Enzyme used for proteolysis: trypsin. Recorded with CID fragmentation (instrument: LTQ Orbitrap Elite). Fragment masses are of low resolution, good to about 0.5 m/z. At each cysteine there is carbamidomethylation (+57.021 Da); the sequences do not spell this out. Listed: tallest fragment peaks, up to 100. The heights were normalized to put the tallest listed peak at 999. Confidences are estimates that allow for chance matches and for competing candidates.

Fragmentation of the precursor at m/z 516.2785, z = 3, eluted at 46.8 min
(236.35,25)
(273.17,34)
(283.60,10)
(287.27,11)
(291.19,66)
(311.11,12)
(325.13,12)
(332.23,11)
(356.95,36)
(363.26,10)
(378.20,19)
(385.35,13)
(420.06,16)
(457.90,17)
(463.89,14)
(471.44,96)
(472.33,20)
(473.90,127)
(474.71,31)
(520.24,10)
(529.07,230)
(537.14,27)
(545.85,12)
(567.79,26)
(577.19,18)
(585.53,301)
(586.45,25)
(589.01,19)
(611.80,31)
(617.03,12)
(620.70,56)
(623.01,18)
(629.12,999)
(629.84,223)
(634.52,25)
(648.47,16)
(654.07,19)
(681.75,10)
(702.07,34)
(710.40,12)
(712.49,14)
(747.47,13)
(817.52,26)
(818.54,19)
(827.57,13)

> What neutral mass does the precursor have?
By the relation M = (m/z − 1.00728) × 3, M is 1545.814 Da.

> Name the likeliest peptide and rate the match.
1) (fo)-VYSLNDDLKPAKR	85%

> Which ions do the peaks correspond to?
| m/z | ion |
|---|---|
| 471.44 | y4 |
| 236.35 | y4++ |
| 356.95 | y6++ |
| 529.07 | y9++ |
| 585.53 | y10++ |
| 629.12 | y11++ |
| 473.90 | y12+++ |
| 291.19 | b2 |
| 273.17 | b2-H2O |
| 817.52 | b7-H2O |
| 472.33 | y4 13C |

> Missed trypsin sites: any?
Total missed: 1 (after K12).